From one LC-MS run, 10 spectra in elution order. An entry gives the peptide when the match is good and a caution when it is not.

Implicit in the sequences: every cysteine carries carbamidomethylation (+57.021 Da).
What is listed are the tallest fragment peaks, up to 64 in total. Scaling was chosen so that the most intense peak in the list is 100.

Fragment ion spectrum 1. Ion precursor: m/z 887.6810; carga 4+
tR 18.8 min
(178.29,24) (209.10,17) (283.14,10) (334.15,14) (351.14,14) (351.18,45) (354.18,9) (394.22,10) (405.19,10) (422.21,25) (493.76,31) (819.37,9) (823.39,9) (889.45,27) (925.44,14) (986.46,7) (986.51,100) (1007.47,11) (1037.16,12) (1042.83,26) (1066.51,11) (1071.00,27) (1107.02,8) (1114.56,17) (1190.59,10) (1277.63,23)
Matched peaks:
986.51: y9
351.18: b3
493.76: y9^2
889.45: y8
1042.83: y28^3
422.21: b4
1277.63: y11
1114.56: y10
209.10: internal HA
334.15: b3-17
1066.51: y29^3
405.19: b4-17
394.22: a4
283.14: internal PAN
354.18: internal APAN
Candidates, best first:
#1 VNHAPANAQEHEAARPSPQHQYQPPYASAQPR (low)

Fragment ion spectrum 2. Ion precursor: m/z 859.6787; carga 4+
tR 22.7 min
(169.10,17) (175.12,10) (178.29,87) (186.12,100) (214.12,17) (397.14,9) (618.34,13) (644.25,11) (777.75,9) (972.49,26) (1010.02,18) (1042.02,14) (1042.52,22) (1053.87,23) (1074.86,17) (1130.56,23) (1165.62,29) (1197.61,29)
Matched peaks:
186.12: a2
1165.62: y21-64^2
1197.61: y21^2
972.49: y8
1130.56: y10
1042.52: y18^2 M+1
1010.02: y18-64^2
214.12: b2
1074.86: y29^3
1042.02: y18^2
618.34: y5
175.12: y1
Candidates, best first:
#1 NVGDDLNEGKPTLPLLHAM[Oxidation]HHGTPEQAQMIR (low)

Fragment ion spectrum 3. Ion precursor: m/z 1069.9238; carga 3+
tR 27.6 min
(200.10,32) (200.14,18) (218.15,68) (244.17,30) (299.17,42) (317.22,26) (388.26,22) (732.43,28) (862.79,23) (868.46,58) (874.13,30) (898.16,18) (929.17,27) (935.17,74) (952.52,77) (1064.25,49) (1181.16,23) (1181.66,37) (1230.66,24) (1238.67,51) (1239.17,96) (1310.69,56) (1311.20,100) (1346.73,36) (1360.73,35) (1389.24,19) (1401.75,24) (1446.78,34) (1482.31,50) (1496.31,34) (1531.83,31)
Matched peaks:
1311.20: b26^2 M+1
1239.17: b24^2 M+1
952.52: b9
218.15: y2
1310.69: b26^2
1238.67: b24^2
1064.25: precursor-17^3
299.17: b3
1181.66: b23^2 M+1
1446.78: y29-17^2
1496.31: y30-17^2
200.10: b2
1531.83: y31-17^2
732.43: y8
317.22: y3
1401.75: b28-18^2
1181.16: b23^2
388.26: y4
200.14: y2-18
Candidates, best first:
#1 QAVPTLRADKPLVGTGMERAVAVDSGVTAVAK (fairly high)
Modifications: none; Protein match: DNA-directed RNA polymerase subunit beta (rpoB, P0A8V4); Position in protein: 688-719; Taxon: Escherichia coli

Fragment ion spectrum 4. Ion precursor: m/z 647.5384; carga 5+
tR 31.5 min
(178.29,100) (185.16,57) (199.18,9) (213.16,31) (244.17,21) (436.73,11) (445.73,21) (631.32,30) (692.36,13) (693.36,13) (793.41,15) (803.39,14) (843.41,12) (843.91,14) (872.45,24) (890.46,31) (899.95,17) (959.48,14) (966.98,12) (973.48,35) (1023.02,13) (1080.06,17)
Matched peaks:
185.16: a2
890.46: y8
213.16: b2
872.45: y8-18
445.73: y8^2
244.17: y2
793.41: y7
959.48: y9-18
692.36: y6
436.73: y8-18^2
Candidates, best first:
#1 VLLYTDGRPDKPYHGQIGFVSPTAEFTPK (low)

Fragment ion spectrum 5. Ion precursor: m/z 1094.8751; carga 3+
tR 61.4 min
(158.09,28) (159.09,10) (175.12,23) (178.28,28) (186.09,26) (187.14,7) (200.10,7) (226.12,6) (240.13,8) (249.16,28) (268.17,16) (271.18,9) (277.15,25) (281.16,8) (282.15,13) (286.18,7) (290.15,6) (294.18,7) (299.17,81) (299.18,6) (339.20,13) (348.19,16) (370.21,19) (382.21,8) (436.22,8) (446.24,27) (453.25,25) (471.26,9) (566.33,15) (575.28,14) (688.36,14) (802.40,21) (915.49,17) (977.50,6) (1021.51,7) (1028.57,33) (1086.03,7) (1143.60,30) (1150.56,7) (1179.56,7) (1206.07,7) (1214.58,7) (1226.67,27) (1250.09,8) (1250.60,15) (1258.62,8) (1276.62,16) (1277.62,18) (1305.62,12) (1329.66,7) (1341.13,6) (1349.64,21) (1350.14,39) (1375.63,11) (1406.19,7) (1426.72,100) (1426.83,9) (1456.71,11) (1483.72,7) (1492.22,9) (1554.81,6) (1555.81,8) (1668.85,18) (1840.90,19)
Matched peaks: no ion series assigned
Candidates, best first: no reliable match

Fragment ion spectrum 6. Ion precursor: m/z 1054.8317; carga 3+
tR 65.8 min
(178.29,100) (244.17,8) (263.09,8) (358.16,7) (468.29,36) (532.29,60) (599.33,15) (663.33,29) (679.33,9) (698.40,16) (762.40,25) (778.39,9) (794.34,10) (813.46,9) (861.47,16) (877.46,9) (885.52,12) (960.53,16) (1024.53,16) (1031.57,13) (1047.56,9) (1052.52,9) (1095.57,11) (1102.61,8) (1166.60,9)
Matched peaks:
532.29: y4
468.29: y4-64
663.33: y5
762.40: y6
960.53: y8-64
861.47: y7
698.40: y6-64
1024.53: y8
599.33: y5-64
1031.57: y9-64
1095.57: y9
794.34: b7
1166.60: y10
1102.61: y10-64
358.16: internal IED
Candidates, best first:
#1 M[Oxidation]MLTDSVSSVQIEDAASQSAAYVVMPM[Oxidation]RL (low)
#2 MM[Oxidation]LTDSVSSVQIEDAASQSAAYVVMPM[Oxidation]RL (low)
Same sequence; the site is what is uncertain.
Protein match: Beta sliding clamp (dnaN, P0A990); Position in protein: 338-366; Taxon: Escherichia coli

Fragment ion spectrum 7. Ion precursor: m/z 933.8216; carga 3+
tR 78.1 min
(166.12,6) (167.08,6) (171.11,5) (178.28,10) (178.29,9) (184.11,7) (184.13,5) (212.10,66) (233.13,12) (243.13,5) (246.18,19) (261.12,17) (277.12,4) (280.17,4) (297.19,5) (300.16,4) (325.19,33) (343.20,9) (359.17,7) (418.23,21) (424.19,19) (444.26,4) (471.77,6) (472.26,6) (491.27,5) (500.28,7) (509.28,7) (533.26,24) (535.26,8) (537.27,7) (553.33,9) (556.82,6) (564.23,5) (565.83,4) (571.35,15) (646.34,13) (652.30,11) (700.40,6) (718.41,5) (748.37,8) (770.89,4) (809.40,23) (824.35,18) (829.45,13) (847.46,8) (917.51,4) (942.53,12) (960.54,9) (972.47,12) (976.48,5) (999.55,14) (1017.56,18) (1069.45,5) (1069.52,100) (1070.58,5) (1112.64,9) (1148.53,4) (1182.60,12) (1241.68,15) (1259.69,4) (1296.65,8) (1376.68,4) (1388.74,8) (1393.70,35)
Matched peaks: no ion series assigned
Candidates, best first: no confident match

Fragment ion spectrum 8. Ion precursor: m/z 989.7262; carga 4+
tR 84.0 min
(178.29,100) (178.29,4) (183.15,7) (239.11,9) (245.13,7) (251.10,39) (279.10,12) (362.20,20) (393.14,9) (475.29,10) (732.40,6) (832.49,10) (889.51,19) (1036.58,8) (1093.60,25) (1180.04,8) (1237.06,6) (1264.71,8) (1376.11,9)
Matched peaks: no ion series assigned
Candidates, best first: unassigned

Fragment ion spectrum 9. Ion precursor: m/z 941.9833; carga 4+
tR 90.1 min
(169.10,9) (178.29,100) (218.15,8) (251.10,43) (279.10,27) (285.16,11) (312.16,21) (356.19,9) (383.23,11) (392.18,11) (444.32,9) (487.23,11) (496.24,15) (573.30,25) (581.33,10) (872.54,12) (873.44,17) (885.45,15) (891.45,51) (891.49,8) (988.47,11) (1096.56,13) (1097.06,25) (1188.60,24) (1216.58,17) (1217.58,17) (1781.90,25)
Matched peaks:
891.45: y17^2
251.10: internal DY-28
279.10: internal DY
1781.90: y17
573.30: y5
1097.06: y21^2 M+1
1188.60: y23^2
312.16: internal PVD
1217.58: y11 M+1
873.44: y8
1216.58: y11
885.45: b9
496.24: internal PSPVD
1096.56: y21^2
285.16: b3
988.47: y9
487.23: b5
392.18: internal IDY
169.10: internal PA
356.19: b4
Candidates, best first:
#1 GVQAMLDAVIDYLPSPVDVPAINGILDDGKDTPAER (fairly high)
Modifications: none; Protein match: Elongation factor G (fusA, P0A6N0); Position in protein: 274-309; Taxon: Escherichia coli

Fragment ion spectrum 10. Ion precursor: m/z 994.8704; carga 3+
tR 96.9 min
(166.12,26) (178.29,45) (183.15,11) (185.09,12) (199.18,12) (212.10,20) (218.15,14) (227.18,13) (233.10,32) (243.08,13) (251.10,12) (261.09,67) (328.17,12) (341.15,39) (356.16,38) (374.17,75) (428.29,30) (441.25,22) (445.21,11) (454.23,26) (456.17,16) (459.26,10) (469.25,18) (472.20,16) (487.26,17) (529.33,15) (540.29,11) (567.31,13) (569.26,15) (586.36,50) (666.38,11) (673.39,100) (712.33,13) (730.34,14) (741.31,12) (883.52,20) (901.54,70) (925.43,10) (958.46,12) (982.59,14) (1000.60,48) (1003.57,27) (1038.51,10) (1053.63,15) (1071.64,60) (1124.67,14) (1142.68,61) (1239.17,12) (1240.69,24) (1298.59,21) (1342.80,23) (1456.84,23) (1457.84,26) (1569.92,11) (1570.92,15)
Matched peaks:
374.17: b3
261.09: b2
1000.60: y9
356.16: b3-18
233.10: a2
454.23: internal PDIGA
1240.69: y23^2
569.26: internal PDIGAD
982.59: y9-18
243.08: b2-18
1038.51: b9-17
Candidates, best first:
#1 [Acetyl]-M[Oxidation]AIEIKVPDIGADEVEITEILVKVGDK (very low)

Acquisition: The biological material was derived from Escherichia coli. The study develops and validates false-discovery-rate estimation for protein-protein interactions identified by crosslinking mass spectrometry in E. coli. In this dataset, complexes affinity-purified from E. coli K12 strains with endogenously SPA-tagged RpoB, NusG or YacL were crosslinked with the photoactivatable crosslinker sulfo-SDA. Crosslinked peptides were separated by size exclusion and acquired per fraction in duplicate injections to map the binding site of YacL on RNA polymerase. Anti-FLAG pulldown with TEV elution; sulfo-SDA crosslinking (50-1000 µM) with UV stimulation at 365 nm; LysC/trypsin digestion; Superdex peptide SEC fractionation; nanoLC on 50 cm EASY-Spray C18; Orbitrap Fusion Lumos DDA with HCD; xiSEARCH. Experimental condition: run type: fraction series; strain: K12; material: affinity pull-down eluate from cell lysate; genotype: SPA-tagged nusG; treatment: anti-FLAG pull-down, bait NusG; extract: sulfo-SDA crosslinked tryptic peptides, peptide size exclusion fraction; fraction: SEC fraction 06. Proteins were cut into peptides with trypsin. The mass spectrometer used for acquisition was Orbitrap Fusion Lumos.